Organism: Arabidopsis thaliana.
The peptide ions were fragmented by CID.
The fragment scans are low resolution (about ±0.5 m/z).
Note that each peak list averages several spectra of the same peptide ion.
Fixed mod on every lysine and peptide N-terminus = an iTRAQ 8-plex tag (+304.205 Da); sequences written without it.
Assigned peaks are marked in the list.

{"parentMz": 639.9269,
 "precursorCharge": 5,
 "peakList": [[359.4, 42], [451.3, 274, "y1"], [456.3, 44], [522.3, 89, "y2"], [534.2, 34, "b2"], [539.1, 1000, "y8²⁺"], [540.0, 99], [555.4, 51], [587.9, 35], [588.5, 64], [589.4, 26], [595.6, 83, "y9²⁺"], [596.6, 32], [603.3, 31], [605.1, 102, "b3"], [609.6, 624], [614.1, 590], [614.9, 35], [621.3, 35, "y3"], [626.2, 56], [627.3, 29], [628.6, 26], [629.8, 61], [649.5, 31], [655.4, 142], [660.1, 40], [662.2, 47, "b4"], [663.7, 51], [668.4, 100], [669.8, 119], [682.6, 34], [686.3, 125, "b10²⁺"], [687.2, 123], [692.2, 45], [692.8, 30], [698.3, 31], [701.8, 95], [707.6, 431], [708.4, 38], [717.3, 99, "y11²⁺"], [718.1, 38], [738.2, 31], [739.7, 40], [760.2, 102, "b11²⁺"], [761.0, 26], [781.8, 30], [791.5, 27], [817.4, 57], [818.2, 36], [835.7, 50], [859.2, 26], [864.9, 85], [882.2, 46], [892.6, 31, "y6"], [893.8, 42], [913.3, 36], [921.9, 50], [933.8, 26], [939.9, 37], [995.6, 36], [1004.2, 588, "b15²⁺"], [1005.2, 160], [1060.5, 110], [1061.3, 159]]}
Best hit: NN[+0.9840]AGYPHNVVFDEDEIPSGVDVAK
Posterior probability: 0.50
Alternatives: N[+0.9840]NAGYPHNVVFDEDEIPSGVDVAK - 0.45
Same sequence; the site is what is uncertain.
From protein: Plastocyanin major isoform, chloroplastic (DRT112, P42699)
Protein's organism: Arabidopsis thaliana